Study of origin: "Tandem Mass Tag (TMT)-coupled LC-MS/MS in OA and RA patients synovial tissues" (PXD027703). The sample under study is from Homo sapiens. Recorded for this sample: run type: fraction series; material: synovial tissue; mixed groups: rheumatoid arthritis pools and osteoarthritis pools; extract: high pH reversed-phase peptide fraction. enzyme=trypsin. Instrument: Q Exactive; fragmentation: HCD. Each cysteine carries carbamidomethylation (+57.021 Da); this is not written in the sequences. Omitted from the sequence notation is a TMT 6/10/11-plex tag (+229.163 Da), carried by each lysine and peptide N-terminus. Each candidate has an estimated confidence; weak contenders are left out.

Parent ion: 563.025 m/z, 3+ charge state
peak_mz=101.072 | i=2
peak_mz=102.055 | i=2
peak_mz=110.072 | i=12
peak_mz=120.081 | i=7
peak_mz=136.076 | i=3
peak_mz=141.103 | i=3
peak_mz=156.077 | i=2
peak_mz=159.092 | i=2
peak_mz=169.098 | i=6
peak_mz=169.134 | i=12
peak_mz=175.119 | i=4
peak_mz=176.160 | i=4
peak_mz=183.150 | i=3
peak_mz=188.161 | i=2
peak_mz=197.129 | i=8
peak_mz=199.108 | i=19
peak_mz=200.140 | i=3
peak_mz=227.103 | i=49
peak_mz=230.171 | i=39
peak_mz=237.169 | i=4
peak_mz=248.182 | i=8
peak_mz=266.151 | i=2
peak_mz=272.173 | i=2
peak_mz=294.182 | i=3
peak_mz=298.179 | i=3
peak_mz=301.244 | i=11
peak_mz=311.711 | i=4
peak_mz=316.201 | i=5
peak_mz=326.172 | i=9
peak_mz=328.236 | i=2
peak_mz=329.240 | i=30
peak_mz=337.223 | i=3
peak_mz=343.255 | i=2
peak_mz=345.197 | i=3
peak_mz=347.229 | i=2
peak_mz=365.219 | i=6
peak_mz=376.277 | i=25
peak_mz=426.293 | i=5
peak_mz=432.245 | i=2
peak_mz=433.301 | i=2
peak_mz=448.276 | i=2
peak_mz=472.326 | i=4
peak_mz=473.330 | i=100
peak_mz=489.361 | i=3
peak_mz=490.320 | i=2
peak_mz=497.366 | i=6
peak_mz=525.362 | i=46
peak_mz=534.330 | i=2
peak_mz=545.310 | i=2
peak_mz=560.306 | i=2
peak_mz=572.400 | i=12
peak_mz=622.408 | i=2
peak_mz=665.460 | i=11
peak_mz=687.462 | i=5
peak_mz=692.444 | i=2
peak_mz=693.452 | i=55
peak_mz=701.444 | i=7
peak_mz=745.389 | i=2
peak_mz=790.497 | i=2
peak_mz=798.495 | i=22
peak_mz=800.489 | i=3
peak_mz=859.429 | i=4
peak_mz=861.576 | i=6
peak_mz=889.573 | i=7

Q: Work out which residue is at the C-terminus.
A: Lysine, i.e. K.

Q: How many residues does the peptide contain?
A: It has 12 residues.

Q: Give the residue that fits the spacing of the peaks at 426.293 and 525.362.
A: Subtraction gives 99.069, which matches the residue mass of valine (V) (99.068).

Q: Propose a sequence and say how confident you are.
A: VPVPAPVPEVPK, probability 99%

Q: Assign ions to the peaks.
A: 102.055: immonium E, 141.103: internal-PA-CO, 169.098: internal-PA, 169.134: internal-PV-CO, 197.129: internal-PV, 199.108: internal-PE-CO, 227.103: internal-PE, 230.171: cleaved tag, 237.169: y(2) 2+, 266.151: internal-PAP, 294.182: internal-PVP, 301.244: a(1), 326.172: internal-VPE, 329.240: b(1), 365.219: internal-PVPA, 376.277: y(1), 426.293: b(2), 473.330: y(2), 497.366: a(3), 525.362: b(3), 572.400: y(3), 665.460: a(5), 693.452: b(5), 701.444: y(4), 790.497: b(6), 798.495: y(5), 861.576: a(7), 889.573: b(7)

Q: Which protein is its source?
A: Isoform 12 of Titin (TTN, Q8WZ42-12), residues 11425 to 11436.